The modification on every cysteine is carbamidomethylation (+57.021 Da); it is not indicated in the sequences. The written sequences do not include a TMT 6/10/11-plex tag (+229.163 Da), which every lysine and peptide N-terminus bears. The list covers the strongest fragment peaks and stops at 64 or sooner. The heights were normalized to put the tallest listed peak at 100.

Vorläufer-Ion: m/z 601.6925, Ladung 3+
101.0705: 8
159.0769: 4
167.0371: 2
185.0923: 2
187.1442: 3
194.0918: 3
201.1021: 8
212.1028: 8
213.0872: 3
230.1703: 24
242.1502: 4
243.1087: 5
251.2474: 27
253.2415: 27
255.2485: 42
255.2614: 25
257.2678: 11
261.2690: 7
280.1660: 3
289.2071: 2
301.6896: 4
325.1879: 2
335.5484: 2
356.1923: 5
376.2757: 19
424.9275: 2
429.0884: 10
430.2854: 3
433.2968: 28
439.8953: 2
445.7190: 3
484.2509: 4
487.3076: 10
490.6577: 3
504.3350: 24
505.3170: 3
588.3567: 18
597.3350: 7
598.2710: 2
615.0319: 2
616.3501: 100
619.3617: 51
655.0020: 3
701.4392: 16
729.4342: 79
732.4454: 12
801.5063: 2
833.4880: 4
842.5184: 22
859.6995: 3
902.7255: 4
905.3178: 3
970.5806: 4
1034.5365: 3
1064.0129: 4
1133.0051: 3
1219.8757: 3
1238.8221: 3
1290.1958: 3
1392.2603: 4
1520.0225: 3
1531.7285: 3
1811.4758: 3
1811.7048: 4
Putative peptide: SLGELIQTLN[Deamidated]AGK
How sure: 0.99
Modifications: deamidation on N10
Calculated monoisotopic mass: 1802.0555 Da
Share of listed intensity explained: 60%
Bonds covered: 11 of 12
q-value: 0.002
Protein: Triosephosphate isomerase (A0A3Q2DJX4)
Position in protein: 19-31
Organism: Cyprinodon variegatus
Neutral mass: 1802.056 Da
Order taken from the database: S1-L2
Ions assigned: 376.28 -> y1, 433.30 -> y2, 504.34 -> y3, 619.36 -> y4, 732.45 -> y5, 833.49 -> y6, 430.29 -> b2, 487.31 -> b3, 616.35 -> b4, 729.43 -> b5, 842.52 -> b6, 970.58 -> b7, 289.21 -> a1, 588.36 -> a4, 701.44 -> a5, 242.15 -> IQ internal, 101.07 -> immonium Q, 230.17 -> cleaved tag

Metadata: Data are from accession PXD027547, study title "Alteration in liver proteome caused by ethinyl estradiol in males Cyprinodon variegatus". Species: Cyprinodon variegatus. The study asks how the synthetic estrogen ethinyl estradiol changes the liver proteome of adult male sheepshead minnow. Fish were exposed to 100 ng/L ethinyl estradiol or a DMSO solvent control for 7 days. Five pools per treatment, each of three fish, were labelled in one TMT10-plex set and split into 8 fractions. Experimental condition: run type: fraction series; material: liver; sex: male; TMT mix: 5 ethinyl estradiol 100 ng/L pools and 5 solvent control (DMSO) pools; time: 7 days exposure. The digestion used trypsin. Recorded on LTQ Orbitrap Elite.